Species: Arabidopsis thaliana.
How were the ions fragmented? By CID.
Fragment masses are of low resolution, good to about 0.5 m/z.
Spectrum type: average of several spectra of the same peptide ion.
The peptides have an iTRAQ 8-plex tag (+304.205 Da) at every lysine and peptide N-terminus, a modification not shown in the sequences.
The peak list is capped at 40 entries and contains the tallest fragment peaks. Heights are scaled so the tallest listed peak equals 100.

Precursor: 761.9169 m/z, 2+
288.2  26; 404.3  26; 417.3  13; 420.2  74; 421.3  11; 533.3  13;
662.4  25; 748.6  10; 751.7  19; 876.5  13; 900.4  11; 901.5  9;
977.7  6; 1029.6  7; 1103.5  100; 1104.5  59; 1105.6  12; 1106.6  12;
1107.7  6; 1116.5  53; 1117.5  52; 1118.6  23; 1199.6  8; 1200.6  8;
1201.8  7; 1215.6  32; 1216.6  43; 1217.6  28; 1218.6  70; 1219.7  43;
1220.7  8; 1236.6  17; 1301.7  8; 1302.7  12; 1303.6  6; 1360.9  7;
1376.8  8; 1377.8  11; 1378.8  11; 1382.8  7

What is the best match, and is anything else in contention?
DLETITEELR, near certain

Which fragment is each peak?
{"y2": 288.2, "y3": 417.3, "b1": 420.2, "b1 iso1": 421.3, "b2": 533.3, "b3": 662.4, "b5": 876.5, "b6": 977.7, "y9": 1103.5, "y9 iso1": 1104.5, "b7": 1106.6, "b7 iso1": 1107.7}